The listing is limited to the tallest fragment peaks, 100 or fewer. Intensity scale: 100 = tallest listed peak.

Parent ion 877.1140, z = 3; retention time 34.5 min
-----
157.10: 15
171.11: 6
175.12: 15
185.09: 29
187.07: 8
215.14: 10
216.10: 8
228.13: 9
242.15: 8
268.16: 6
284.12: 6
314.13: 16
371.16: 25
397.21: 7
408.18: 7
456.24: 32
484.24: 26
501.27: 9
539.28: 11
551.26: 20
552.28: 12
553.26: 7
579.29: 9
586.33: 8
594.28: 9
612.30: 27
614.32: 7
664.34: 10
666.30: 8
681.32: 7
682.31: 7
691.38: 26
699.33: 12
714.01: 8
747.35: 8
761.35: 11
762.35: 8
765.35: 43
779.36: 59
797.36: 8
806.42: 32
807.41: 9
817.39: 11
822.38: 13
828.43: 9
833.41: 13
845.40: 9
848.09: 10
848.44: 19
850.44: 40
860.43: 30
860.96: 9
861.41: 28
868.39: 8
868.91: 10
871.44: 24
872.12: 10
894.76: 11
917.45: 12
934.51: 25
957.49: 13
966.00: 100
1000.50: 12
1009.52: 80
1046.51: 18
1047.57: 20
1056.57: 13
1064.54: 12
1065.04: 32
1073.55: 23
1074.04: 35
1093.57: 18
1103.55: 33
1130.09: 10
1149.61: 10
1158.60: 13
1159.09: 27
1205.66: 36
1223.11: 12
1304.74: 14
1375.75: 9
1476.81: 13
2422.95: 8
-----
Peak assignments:
  175.12 y1 +R
  691.38 y6
  806.42 y7 +D
  934.51 y8 +K
  1205.66 y11 +SAL
  1375.75 y13 +AV
  1476.81 y14 +T
  966.00 y18^2
  1009.52 y19^2 +S
  1073.55 y20^2 +Q
  1130.09 y21^2 +L
  1158.60 y22^2 +G
  1223.11 y23^2 +E
  848.09 y24^3 +P
  185.09 b2 +SP
  314.13 b3 +E
  371.16 b4 +G
  484.24 b5 +L
  612.30 b6 +Q
  699.33 b7 +S
  957.49 y18-NH3^2
  1000.50 y19-H2O^2
  1064.54 y20-H2O^2
  1065.04 y20-NH3^2
  594.28 b6-H2O
  681.32 b7-H2O
  157.10 a2
  456.24 a5
  871.44 p-NH3^3
  171.11 int. GL
  187.07 int. EG
  216.10 int. QS
  242.15 int. LQ
  284.12 int. PEG
  397.21 int. PEGL
  1159.09 y22^2 iso1
Interpretation: SPEGLQSPNNETAVSALKDGFLAQR 99%
Modifications: none; Precursor error: +2.2 ppm; Bond coverage: 14 of 24; From protein: Stem-specific protein TSJT1-like (LOC107810217, A0A1S4BNK5); Residues: 12-36; Neutral mass: 2628.320 Da

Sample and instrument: Species sampled: Nicotiana benthamiana. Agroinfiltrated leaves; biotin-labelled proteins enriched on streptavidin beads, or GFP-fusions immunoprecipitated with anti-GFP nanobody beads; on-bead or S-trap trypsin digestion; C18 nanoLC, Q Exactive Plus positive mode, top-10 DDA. Recorded for this sample: material: leaf. For digestion, trypsin was used. Precursor fragmentation: HCD.